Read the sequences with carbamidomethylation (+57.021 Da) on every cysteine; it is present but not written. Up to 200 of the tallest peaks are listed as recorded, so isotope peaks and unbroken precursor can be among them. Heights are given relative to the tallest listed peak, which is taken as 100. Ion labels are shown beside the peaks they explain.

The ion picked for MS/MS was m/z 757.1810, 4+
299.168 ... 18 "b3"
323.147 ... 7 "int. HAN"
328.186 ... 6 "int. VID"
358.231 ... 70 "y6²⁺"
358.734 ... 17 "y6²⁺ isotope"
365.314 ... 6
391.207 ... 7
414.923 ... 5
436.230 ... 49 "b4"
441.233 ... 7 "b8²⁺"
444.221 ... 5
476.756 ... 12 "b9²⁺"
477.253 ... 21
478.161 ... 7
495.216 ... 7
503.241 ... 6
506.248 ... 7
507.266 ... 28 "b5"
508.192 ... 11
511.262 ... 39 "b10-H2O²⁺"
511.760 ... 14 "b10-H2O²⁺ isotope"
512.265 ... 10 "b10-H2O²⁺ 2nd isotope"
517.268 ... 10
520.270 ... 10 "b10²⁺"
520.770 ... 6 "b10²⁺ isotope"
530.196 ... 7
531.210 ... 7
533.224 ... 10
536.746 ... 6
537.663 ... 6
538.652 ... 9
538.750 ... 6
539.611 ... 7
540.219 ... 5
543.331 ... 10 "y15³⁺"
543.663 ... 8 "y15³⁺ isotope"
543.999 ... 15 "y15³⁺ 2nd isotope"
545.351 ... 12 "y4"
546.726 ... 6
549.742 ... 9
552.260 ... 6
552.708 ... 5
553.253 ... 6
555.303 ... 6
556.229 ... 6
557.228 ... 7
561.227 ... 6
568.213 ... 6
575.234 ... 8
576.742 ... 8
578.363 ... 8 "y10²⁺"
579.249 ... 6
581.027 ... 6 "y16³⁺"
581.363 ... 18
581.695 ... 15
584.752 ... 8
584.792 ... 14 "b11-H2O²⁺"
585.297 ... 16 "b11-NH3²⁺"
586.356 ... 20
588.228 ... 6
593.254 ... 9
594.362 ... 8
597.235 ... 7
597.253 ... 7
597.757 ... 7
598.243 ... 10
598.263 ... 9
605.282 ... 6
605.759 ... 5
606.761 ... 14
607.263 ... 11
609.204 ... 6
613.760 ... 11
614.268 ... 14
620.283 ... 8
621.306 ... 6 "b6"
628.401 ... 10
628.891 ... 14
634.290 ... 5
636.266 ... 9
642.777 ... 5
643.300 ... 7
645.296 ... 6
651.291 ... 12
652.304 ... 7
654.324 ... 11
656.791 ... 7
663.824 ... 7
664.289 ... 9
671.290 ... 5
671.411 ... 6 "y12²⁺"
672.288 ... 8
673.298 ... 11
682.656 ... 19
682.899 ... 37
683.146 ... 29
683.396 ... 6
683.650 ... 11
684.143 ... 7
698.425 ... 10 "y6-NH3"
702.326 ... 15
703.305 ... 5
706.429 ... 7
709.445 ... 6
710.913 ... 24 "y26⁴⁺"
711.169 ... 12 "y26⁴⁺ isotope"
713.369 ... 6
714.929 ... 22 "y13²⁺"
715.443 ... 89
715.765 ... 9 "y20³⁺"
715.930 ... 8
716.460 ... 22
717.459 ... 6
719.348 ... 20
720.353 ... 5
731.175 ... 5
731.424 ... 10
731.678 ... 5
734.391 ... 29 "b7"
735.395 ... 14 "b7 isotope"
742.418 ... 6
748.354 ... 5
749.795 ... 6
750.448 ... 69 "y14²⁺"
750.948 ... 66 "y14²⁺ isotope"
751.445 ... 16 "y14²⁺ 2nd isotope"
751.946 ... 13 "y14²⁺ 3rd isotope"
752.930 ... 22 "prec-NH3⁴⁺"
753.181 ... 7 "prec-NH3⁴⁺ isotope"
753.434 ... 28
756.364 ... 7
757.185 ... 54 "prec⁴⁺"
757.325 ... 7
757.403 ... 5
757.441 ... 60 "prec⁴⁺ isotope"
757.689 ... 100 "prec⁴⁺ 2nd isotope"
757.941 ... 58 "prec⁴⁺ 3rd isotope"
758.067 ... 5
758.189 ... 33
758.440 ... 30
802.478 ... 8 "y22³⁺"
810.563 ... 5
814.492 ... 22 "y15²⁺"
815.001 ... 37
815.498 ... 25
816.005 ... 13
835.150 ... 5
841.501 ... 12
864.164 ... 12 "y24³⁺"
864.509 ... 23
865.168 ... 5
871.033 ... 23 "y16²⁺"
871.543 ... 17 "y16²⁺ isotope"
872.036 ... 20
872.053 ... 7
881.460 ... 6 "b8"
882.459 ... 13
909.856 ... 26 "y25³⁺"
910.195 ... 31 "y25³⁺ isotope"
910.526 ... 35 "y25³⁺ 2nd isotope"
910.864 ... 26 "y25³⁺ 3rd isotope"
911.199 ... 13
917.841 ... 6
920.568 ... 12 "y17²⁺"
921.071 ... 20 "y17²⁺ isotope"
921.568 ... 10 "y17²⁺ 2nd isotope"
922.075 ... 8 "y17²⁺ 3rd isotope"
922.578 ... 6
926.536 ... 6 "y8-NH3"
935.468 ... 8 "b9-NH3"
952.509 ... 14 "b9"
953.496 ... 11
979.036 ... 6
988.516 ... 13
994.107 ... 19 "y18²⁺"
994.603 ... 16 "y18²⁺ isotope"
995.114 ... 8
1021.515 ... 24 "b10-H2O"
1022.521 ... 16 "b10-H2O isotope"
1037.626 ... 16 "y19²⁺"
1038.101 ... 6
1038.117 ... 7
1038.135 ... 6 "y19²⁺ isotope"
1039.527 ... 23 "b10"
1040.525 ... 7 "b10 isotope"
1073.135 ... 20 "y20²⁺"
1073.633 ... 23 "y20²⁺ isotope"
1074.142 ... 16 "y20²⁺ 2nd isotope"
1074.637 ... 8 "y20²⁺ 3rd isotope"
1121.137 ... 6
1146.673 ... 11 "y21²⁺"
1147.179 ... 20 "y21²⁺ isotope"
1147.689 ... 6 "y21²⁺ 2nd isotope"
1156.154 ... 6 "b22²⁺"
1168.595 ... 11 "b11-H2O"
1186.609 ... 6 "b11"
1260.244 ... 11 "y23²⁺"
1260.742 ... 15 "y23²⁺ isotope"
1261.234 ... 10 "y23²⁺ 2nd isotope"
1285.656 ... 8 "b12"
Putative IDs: {"NAIHANLFASFVLKASSVLVIDGLLRTR": "firm, 99%"}
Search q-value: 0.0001
Protein match: Glucagon receptor (GCGR, P47871)
Position in protein: 174-201
Organism: Homo sapiens
Order taken from the database: N1-A2, S17-V18, L19-D22, G23-L24, L25-R28

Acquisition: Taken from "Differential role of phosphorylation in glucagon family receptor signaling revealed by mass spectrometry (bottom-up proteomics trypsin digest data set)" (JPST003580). Sample source (organism): Homo sapiens. The proteins underwent trypsin digestion.